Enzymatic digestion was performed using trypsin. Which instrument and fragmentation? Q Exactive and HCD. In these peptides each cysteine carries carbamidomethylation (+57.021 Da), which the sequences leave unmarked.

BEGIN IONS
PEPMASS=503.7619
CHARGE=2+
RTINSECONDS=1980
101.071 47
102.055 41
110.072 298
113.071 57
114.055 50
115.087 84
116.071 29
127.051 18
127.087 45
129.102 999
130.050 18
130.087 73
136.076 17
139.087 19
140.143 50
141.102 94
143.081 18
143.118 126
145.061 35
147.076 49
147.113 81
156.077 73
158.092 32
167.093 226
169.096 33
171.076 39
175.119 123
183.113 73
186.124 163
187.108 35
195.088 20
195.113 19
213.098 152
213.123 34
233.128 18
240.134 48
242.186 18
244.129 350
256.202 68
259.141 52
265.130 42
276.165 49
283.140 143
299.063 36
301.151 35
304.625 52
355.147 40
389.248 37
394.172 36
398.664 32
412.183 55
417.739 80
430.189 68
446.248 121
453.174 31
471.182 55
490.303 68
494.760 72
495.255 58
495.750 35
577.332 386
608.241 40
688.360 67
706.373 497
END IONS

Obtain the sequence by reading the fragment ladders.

Neutral mass 1005.509 Da (precursor m/z 503.7619, 2+).

y ladder, read from the C-terminal end, beginning with water plus a proton (19.018):
y1 175.119: +156.101 = R
y2 276.165: +101.046 = T
y3 389.248: +113.083 = L/I
y4 490.303: +101.055 = T
y5 577.332: +87.029 = S
y6 706.373: +129.041 = E
Taking the last y ion from MH+ leaves 300.14 = an unresolved gap

The b series is read from the N-terminus and starts from a proton (1.007):
b 301.151: +300.144 = an unresolved gap
b 430.189: +129.038 = E

The steps fix <gap 300.144>ESTLTR, where a mass stands for residues that they leave open. Mass does not tell L from I, so L stands for either.

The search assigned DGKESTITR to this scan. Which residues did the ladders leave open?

300.144: DGK, 300.143 by calculation
Calculated mass 1005.509 Da; observed 1005.509 Da.

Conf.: 99%
Peak identities:
m/z 175.12: y1 +R
m/z 276.17: y2 +T
m/z 389.25: y3 +I
m/z 490.30: y4 +T
m/z 577.33: y5 +S
m/z 706.37: y6 +E
m/z 417.74: y7²⁺ +K
m/z 446.25: y8²⁺ +G
m/z 301.15: b3 +DGK
m/z 430.19: b4 +E
m/z 158.09: y1-NH3
m/z 259.14: y2-NH3
m/z 688.36: y6-H2O
m/z 283.14: b3-H2O
m/z 412.18: b4-H2O
m/z 145.06: a2
m/z 494.76: precursor-H2O²⁺
m/z 495.26: precursor-NH3²⁺
m/z 102.06: imm E